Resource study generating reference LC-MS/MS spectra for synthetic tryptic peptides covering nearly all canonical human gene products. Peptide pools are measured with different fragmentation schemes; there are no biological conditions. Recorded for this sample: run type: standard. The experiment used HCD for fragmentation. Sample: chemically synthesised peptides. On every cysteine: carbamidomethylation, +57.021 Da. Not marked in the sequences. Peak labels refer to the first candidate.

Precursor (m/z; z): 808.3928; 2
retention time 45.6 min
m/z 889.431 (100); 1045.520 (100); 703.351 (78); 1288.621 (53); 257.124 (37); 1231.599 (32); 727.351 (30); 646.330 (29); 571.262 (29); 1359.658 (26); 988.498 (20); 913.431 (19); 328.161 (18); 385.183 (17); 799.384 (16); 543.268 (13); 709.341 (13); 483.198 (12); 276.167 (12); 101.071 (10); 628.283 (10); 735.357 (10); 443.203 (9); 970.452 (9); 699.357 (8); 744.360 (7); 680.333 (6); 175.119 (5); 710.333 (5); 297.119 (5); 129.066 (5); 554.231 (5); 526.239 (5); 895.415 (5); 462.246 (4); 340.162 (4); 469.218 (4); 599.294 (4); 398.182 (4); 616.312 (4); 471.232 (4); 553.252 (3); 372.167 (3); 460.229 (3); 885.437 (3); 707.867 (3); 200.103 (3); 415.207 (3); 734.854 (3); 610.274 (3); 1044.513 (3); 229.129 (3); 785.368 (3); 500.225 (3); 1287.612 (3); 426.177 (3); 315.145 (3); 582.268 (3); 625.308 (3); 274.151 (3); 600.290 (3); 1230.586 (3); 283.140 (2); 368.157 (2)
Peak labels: y1 = 175.12 | y2 = 276.17 | y3 = 462.25 | y5 = 646.33 | y6 = 703.35 | y7 = 889.43 | y8 = 988.50 | y9 = 1045.52 | y10 = 1231.60 | y11 = 1288.62 | y12 = 1359.66 | y12++ = 680.33 | y13++ = 744.36 | b2 = 129.07 | b3 = 257.12 | b4 = 328.16 | b5 = 385.18 | b6 = 571.26 | b7 = 628.28 | b8 = 727.35 | b9 = 913.43 | b10 = 970.45 | y13-H2O++ = 735.36 | b5-NH3 = 368.16 | b6-H2O = 553.25 | b6-NH3 = 554.23 | b7-H2O = 610.27 | b8-H2O = 709.34 | b9-H2O = 895.42 | a2 = 101.07 | a3 = 229.13 | a6 = 543.27 | a7 = 600.29 | a8 = 699.36 | a9 = 885.44 | p-H2O++ = 799.38 | int AQ = 200.10 | int AGW = 315.15 | int AGWG = 372.17 | int QAGW = 443.20
Shortlist:
* GAQAGWGVWGPSWTR | very strong, 99%
Mods: none; Elemental formula: C75H102N22O19; Theoretical neutral mass: 1614.7692 Da; Intensity explained: 89%; Cleavages seen: 12 of 14; Order not shown by the fragments: G1-A2, P11-S12